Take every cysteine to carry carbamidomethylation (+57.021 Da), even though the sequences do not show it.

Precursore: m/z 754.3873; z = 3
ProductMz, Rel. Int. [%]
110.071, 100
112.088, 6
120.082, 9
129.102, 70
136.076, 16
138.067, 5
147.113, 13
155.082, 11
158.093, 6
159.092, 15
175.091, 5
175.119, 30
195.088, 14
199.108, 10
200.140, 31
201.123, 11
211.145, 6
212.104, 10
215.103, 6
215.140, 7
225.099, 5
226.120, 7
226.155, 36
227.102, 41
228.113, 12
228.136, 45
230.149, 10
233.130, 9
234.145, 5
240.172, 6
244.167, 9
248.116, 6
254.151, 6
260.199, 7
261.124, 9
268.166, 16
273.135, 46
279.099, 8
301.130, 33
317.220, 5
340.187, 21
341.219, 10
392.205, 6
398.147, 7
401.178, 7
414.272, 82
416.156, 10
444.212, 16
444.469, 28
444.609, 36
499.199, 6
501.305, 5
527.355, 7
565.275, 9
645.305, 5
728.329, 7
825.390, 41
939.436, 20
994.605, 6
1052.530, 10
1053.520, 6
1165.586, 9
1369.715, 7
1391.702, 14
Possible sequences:
1. HYDTKPKPELINPYFNER 0.99
Theoretical neutral mass: 2260.1277 Da
Matched intensity: 40%
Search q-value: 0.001
Protein match: Synaptotagmin-2 (CLF_102038, H2KPI2)
Protein positions: 291-308
Organism: Clonorchis sinensis
Neutral mass: 2260.140 Da
Termini: one end was not made by the enzyme
Assigned peaks:
  175.119 y(1)
  565.275 y(4)
  728.329 y(5)
  825.390 y(6)
  939.436 y(7)
  1052.530 y(8)
  1165.586 y(9)
  1391.702 y(11)
  301.130 b(2)
  416.156 b(3)
  645.305 b(5)
  158.093 y(1)-NH3
  401.178 y(3)-NH3
  1053.520 y(17)-H2O^2+
  398.147 b(3)-H2O
  499.199 b(4)-H2O
  273.135 a(2)
  340.187 int(PEL)
  341.219 int(LIN)
  110.071 imm H
  112.088 imm R-NH3
  120.082 imm F
  136.076 imm Y

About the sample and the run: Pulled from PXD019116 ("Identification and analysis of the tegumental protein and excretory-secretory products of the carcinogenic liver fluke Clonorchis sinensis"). Organisms in this study: Rattus norvegicus and Clonorchis sinensis. Sample details: time: adult stage. The digesting enzyme was trypsin. Instrument | LTQ Orbitrap Elite.